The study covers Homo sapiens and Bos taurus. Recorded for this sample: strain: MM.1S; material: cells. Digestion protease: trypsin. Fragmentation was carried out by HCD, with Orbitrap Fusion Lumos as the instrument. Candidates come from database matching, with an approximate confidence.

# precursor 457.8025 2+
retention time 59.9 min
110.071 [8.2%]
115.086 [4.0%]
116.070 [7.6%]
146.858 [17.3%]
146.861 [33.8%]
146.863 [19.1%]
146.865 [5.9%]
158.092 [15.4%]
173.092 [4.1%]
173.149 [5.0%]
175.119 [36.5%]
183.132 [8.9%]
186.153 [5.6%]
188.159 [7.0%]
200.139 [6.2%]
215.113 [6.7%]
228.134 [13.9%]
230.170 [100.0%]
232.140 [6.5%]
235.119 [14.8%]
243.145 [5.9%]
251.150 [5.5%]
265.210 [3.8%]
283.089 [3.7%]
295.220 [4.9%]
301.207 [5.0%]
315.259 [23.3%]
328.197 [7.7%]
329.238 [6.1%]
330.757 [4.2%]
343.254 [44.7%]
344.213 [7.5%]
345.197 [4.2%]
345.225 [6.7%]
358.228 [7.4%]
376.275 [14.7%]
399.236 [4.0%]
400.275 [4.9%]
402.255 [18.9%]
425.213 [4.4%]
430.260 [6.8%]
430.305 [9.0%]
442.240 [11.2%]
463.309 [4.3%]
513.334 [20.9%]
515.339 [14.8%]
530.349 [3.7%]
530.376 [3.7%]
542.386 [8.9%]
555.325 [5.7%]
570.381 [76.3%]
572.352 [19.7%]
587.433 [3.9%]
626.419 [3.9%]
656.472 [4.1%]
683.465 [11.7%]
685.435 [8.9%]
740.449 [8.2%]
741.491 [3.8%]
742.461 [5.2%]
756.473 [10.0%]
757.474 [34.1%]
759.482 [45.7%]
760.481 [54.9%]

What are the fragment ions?
- 175.119: y1
- 232.140: y2
- 345.225: y3
- 572.352: y6
- 343.254: b1
- 400.275: b2
- 570.381: b4
- 683.465: b5
- 158.092: y1-NH3
- 215.113: y2-NH3
- 328.197: y3-NH3
- 555.325: y6-NH3
- 315.259: a1
- 542.386: a4
- 228.134: internal GLG
- 230.170: intact tag

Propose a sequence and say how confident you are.
[TMT6plex]-IGLGLGR
Reliability: very high, 99%

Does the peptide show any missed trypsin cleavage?
No, none.